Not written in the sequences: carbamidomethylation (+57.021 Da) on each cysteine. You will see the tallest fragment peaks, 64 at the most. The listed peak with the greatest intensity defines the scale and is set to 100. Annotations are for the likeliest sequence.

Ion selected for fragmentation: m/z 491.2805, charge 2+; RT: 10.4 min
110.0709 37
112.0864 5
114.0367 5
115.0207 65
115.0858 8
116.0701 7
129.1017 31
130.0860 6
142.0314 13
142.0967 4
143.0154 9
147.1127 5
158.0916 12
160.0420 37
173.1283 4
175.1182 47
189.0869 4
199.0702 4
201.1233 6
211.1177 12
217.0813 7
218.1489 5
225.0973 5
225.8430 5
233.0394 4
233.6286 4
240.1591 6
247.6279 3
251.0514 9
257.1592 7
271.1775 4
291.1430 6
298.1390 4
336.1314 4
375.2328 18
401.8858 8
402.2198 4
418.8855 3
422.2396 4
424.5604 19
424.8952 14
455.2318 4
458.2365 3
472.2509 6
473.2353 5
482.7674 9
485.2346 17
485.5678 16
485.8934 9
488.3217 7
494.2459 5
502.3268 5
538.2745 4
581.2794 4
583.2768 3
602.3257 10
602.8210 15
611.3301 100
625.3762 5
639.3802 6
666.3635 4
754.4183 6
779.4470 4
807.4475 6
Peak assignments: 175.1182 [y1], 488.3217 [y4], 625.3762 [y5], 754.4183 [y6], 494.2459 [b4], 247.6279 [b4²⁺], 581.2794 [b5], 291.1430 [b5²⁺], 807.4475 [b7], 158.0916 [y1-NH3], 271.1775 [y2-NH3], 211.1177 [b2-NH3], 779.4470 [a7], 482.7674 [precursor-NH3²⁺], 110.0709 [Imm-H], 112.0864 [Imm-R-NH3]
Peptide matches:
  AREHSLLR | 0.99
PTMs: none | Elemental formula: C41H72N16O12 | Precursor mass error: -5.2 ppm | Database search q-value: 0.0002 | Taxon: Homo sapiens

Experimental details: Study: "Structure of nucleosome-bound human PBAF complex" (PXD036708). In terms of species, the sample is from Homo sapiens. Recorded for this sample: strain: Expi293F; material: purified recombinant PBAF complex bound to acetylated nucleosome; treatment: DSS cross-linking with ADP-BeF3. Proteolysis was carried out with trypsin. Run on Q Exactive, fragmented with HCD.